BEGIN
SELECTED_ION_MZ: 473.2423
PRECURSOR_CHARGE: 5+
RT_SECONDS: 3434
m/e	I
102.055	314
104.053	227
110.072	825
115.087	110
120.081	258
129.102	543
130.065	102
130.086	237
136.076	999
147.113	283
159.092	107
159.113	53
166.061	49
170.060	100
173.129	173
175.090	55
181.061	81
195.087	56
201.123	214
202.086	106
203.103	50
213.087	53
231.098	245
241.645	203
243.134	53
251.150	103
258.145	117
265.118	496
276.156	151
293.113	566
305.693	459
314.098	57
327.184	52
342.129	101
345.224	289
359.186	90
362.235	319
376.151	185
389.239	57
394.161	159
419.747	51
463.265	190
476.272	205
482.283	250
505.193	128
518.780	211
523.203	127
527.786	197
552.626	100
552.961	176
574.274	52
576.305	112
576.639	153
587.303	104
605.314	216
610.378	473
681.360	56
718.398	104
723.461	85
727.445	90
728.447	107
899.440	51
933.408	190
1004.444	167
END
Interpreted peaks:
- 147.113: y1+
- 610.378: y5+
- 305.693: y5++
- 723.461: y6+
- 362.235: y6++
- 419.747: y7++
- 463.265: y8++
- 527.786: y9++
- 552.626: y14+++
- 576.305: y15+++
- 293.113: b2+
- 394.161: b3+
- 523.203: b4+
- 129.102: y1-H2O+
- 130.086: y1-NH3+
- 518.780: y9-H2O++
- 376.151: b3-H2O+
- 505.193: b4-H2O+
- 265.118: a2+
- 195.087: internal-HG
- 203.103: internal-ET-CO
- 213.087: internal-ET-H2O
- 231.098: internal-ET
- 243.134: internal-EL
- 251.150: internal-IH
- 359.186: internal-AMR
- 102.055: imm. E
- 104.053: imm. M
- 110.072: imm. H
- 136.076: imm. Y
- 552.961: y14+++ M+1
- 576.639: y15+++ M+1
Candidate: YETELAMRQSVESDIHGLRK, probability 99%
Molecular formula: C100H164N30O34S | Bond coverage: 11 of 19 | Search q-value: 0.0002 | Protein match: Keratin, type I cytoskeletal 18 (Krt18, P05784) | Organism: Mus musculus | Order taken from the database: Y1-E2, M7-V11, H16-R19

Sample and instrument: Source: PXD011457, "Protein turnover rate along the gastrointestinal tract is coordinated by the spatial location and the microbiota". The sample derives from Mus musculus. Proteins were subjected to digestion with trypsin. Note that fragmentation was by HCD.